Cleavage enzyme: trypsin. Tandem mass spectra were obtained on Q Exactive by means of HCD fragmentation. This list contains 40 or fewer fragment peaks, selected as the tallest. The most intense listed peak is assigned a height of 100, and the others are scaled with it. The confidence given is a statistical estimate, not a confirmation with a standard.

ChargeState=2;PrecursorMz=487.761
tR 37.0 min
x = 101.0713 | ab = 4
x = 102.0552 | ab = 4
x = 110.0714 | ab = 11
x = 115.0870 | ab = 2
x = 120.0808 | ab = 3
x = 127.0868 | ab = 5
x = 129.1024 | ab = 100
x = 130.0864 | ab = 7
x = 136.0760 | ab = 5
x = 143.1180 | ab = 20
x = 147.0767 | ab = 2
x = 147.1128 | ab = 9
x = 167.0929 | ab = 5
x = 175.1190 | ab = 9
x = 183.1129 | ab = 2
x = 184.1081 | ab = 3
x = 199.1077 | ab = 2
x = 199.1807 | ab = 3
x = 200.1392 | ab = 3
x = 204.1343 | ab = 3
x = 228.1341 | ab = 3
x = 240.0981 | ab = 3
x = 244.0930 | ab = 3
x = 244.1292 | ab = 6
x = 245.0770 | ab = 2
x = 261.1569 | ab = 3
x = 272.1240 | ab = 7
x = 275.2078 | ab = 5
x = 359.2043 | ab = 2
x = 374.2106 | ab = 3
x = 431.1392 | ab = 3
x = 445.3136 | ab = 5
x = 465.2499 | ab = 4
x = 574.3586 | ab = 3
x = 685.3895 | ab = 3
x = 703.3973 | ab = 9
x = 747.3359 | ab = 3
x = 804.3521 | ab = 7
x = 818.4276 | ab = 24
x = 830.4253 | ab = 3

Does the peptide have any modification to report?
Yes, the following: carbamidomethylation on the N-terminus.

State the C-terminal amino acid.
K (lysine).

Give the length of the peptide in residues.
Residues: 8.

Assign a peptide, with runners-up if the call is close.
  [Carbamidomethyl]-VDEEGLKK (confidence 0.90)

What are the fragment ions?
129.1024: a1
818.4276: y7
703.3973: y6
147.1128: y1
272.1240: b2
130.0864: y1-NH3
244.1292: a2
275.2078: y2
445.3136: y4
102.0552: E immonium
574.3586: y5
431.1392: int DEEG
685.3895: y6-H2O
245.0770: int DE

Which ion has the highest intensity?
The annotation at m/z 129.1024 is a1, which stands for the first residue (V), charge 1+, minus CO.

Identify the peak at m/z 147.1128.
m/z 147.1128 is labelled y1, which refers to the last residue (K), charge 1+.

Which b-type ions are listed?
b2.